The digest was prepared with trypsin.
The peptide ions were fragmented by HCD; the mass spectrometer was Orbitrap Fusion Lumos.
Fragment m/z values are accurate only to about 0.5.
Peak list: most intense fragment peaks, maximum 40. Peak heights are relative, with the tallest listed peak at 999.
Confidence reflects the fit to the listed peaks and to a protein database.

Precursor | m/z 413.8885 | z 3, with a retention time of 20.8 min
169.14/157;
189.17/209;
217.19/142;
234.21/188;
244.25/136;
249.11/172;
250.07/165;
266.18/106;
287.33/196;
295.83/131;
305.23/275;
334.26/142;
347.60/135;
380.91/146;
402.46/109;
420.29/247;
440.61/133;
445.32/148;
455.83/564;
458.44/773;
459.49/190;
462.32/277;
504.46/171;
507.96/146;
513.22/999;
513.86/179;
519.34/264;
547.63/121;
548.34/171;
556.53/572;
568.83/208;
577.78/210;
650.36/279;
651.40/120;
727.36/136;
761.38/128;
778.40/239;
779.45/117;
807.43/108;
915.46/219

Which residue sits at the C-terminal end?
Lysine, symbol K.

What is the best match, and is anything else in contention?
KPVHQMVDASK
Estimated probability: 99%

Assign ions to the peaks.
217.19 y2-NH3; 234.21 y2; 295.83 b5^2+; 305.23 y3; 380.91 y7-H2O^2+; 420.29 y4; 445.32 b4-NH3; 458.44 y8^2+; 462.32 b4; 507.96 y9^2+; 519.34 y5; 556.53 y10^2+; 650.36 y6; 651.40 y6 13C; 761.38 y7-NH3; 778.40 y7; 779.45 y7 13C; 915.46 y8

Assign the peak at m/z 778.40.
At m/z 778.40 the ion is y7, which denotes the last 7 residues (QMVDASK), charge 1+.

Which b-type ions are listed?
b4 and b5.

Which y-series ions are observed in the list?
y2, y3, y4, y5, y6, y7, y8, y9 and y10.